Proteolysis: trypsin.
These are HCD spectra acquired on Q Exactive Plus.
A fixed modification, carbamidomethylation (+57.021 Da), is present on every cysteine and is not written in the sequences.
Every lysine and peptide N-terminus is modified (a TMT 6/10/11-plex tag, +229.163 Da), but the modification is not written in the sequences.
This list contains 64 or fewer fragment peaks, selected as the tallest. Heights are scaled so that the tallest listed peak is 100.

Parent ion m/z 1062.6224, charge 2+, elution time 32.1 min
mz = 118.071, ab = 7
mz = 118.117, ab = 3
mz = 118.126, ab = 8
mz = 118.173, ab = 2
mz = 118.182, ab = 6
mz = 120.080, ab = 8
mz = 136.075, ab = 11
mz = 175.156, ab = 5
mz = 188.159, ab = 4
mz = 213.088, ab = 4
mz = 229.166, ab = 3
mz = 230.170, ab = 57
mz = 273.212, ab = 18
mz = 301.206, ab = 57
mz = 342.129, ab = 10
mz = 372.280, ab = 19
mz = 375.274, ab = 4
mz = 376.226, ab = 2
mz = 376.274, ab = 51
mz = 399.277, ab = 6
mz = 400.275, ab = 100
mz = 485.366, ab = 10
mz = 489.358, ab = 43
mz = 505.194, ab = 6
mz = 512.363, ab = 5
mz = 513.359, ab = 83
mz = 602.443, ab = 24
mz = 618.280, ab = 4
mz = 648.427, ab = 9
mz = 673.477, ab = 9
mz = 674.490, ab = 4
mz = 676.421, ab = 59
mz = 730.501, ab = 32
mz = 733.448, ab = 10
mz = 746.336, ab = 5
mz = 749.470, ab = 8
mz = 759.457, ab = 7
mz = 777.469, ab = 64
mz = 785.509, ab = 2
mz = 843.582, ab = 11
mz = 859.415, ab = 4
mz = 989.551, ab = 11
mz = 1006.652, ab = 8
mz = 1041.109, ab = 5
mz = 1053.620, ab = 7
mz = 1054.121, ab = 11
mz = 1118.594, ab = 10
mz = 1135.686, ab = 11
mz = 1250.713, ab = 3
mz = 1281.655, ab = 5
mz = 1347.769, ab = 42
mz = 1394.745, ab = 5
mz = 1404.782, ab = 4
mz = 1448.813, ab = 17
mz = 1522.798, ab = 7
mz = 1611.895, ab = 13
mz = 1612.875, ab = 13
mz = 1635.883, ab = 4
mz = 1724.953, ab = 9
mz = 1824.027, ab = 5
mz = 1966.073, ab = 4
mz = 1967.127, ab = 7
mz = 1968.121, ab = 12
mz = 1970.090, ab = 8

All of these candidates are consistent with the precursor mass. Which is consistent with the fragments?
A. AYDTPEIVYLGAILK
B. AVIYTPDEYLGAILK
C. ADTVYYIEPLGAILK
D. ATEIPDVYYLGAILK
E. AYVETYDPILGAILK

Candidate B, AVIYTPDEYLGAILK.

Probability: 99%
Peak identities:
mz,ion
376.274,y1
489.358,y2
602.443,y3
673.477,y4
730.501,y5
843.582,y6
1006.652,y7
1135.686,y8
1250.713,y9
1347.769,y10
1448.813,y11
1611.895,y12
1724.953,y13
1824.027,y14
301.206,b1
400.275,b2
513.359,b3
676.421,b4
777.469,b5
989.551,b7
1118.594,b8
1281.655,b9
1394.745,b10
1522.798,b12
1635.883,b13
759.457,b5-H2O
273.212,a1
372.280,a2
485.366,a3
648.427,a4
749.470,a5
1053.620,precursor-H2O++
213.088,internal PD
342.129,internal PDE
505.194,internal PDEY
618.280,internal PDEYL
136.075,imm. Y
230.170,whole tag
1054.121,precursor-H2O++ isotope